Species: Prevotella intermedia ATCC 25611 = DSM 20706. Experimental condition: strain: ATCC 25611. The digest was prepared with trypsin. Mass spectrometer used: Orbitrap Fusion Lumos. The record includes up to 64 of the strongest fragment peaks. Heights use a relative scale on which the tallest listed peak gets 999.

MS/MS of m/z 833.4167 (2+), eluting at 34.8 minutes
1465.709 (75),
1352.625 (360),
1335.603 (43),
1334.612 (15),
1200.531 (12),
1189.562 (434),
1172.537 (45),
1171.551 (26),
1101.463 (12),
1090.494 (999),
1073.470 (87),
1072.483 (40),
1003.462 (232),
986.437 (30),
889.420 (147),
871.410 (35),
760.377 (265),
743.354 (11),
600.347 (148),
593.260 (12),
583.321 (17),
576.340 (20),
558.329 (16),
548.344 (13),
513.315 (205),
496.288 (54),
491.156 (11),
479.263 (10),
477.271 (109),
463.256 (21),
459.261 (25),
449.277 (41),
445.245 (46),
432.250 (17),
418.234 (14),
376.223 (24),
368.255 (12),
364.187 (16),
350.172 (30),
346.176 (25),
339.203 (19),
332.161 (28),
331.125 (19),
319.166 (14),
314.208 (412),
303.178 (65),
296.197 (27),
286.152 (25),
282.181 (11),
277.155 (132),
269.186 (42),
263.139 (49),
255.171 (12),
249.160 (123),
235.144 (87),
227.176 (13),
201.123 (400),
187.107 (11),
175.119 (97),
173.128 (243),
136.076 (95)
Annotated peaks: 136.076 imm Y; 173.128 a2; 175.119 y1; 187.107 internal VS; 201.123 b2; 227.176 internal II; 235.144 internal YV-CO; 249.160 internal IY-CO; 263.139 internal YV; 277.155 internal IY; 286.152 y2-NH3; 296.197 b3-H2O; 303.178 y2; 314.208 b3; 331.125 internal SNE; 332.161 internal YVS-H2O; 339.203 internal PIQ; 350.172 internal YVS; 376.223 internal IYV; 449.277 a4; 459.261 b4-H2O; 463.256 internal IYVS; 477.271 b4; 491.156 internal SNEC(+57.02); 496.288 y4-NH3; 513.315 y4; 548.344 a5; 558.329 b5-H2O; 576.340 b5; 583.321 y5-NH3; 600.347 y5; 743.354 y6-NH3; 760.377 y6; 871.410 y7-H2O; 889.420 y7; 986.437 y8-NH3; 1003.462 y8; 1072.483 y9-H2O; 1073.470 y9-NH3; 1090.494 y9; 1171.551 y10-H2O; 1172.537 y10-NH3; 1189.562 y10; 1334.612 y11-H2O; 1335.603 y11-NH3; 1352.625 y11; 1465.709 y12
Peptide: SIIYVSNEC(+57.02)SPIQR
Certainty: 99%
Not ruled out: none found
Modifications: carbamidomethylation on C9
Formula: C71H116N20O24S
Calculated mass: 1664.8192 Da
Order not fixed by the main ion series: S1-I2, P11-I12